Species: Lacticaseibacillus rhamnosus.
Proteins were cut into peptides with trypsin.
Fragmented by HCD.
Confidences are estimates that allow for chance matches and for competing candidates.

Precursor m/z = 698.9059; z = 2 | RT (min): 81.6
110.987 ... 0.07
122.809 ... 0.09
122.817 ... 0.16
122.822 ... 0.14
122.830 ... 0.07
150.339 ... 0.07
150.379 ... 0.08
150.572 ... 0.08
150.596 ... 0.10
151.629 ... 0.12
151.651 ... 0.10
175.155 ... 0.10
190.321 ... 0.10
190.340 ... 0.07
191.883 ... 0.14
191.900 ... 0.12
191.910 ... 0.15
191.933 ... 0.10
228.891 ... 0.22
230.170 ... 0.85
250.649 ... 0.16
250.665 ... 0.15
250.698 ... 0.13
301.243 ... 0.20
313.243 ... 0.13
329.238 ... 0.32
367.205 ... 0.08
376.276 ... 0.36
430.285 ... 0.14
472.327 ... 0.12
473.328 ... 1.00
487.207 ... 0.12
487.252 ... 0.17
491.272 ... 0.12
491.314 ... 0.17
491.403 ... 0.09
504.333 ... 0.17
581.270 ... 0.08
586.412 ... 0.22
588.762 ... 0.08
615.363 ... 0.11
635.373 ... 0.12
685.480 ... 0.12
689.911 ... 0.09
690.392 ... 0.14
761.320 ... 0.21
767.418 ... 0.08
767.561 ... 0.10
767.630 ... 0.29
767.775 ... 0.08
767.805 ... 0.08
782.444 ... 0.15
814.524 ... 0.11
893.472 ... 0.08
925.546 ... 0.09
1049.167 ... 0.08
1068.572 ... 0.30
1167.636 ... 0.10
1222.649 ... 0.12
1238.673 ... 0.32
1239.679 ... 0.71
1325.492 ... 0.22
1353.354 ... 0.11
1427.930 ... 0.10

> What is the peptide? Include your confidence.
(tmt)-VTGQFMQK(tmt)
ID confidence: 0.99

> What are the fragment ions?
230.170: cleaved tag | 301.243: a1 | 329.238: b1 | 376.276: y1 | 430.285: b2 | 504.333: y2 | 615.363: b4 | 635.373: y3 | 690.392: p-NH3^2 | 782.444: y4 | 893.472: b6 | 1068.572: y7

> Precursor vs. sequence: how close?
The expected m/z is 698.9048, making the error +1.6 ppm.

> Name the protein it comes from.
Cation-translocating P-type ATPase (HWN39_02805, A0A7Y7QE33), residues 650 to 657; the same sequence is also encoded elsewhere (other genes: 2).

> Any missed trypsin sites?
Zero.